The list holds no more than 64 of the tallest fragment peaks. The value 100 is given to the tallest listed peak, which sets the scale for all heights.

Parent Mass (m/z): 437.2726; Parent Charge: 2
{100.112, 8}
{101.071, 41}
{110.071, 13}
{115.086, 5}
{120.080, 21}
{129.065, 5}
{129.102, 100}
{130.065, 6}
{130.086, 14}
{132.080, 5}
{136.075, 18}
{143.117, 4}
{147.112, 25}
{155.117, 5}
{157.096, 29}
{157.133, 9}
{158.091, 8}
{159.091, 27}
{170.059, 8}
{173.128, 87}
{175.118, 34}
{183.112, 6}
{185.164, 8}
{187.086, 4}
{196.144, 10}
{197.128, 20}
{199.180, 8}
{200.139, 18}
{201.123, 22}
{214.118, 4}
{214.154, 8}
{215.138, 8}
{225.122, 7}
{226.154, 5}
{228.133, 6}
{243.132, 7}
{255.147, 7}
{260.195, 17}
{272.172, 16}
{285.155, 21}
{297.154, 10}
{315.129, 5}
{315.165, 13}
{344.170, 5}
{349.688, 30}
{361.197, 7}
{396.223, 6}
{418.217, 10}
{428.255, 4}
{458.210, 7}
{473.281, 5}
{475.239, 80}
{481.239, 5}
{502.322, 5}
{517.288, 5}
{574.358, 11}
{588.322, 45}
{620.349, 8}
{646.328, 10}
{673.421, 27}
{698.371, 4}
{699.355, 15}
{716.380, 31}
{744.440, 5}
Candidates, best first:
#1 SLVNTVLK, probability 98%
Monoisotopic mass: 872.5331 Da
Error: -2.8 ppm
Share of listed intensity explained: 33%
Bonds covered: 4 of 7
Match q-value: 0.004
Source protein: BPI fold-containing family B member 1 (BPIFB1, Q8TDL5)
Taxon: Homo sapiens
Observed mass: 872.531 Da
Stretches of unproven order: S1-L2, N4-V6
Peaks accounted for: 147.112 is y1 +K, 260.195 is y2 +L, 574.358 is y5 +NTV, 673.421 is y6 +V, 201.123 is b2 +SL, 129.102 is y1-18, 130.086 is y1-17, 183.112 is b2-18, 396.223 is b4-18, 173.128 is a2, 297.154 is internal-VNT-18, 315.165 is internal-VNT

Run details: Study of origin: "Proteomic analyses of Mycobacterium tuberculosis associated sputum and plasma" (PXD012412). The study's record names Mycobacterium tuberculosis and Homo sapiens. For digestion, trypsin was used. Instrument: Q Exactive (fragmentation by HCD).